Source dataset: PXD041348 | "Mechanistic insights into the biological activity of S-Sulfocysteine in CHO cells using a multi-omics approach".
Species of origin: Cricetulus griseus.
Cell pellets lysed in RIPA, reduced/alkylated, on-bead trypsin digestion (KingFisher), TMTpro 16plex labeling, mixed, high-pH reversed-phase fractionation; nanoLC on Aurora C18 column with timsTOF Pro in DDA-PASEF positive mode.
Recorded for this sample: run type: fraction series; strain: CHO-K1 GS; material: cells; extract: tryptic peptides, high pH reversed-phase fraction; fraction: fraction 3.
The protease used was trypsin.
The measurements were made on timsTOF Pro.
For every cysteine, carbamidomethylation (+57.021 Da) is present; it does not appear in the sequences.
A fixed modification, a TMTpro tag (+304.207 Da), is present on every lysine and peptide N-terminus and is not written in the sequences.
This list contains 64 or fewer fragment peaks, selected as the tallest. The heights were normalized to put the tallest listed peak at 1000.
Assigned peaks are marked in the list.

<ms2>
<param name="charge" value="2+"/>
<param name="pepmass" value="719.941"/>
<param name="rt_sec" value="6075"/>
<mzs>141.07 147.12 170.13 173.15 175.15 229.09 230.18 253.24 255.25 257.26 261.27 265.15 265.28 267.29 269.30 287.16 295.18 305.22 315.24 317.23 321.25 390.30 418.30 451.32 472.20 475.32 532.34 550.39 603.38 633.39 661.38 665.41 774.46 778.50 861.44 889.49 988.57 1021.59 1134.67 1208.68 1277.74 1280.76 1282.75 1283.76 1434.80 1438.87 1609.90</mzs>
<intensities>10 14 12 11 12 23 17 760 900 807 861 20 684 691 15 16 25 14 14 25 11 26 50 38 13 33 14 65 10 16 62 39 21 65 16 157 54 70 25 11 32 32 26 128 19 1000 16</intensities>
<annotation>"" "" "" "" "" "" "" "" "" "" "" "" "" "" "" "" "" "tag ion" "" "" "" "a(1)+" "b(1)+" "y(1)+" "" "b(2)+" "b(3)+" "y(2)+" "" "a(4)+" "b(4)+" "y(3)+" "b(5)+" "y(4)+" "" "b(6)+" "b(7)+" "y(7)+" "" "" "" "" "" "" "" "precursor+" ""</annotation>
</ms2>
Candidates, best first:
  LGGELDVK (0.90)
Share of listed intensity explained: 25%; Bond coverage: 7 of 7; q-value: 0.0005; Measured neutral mass: 1437.867 Da; Residues the ladder does not order: none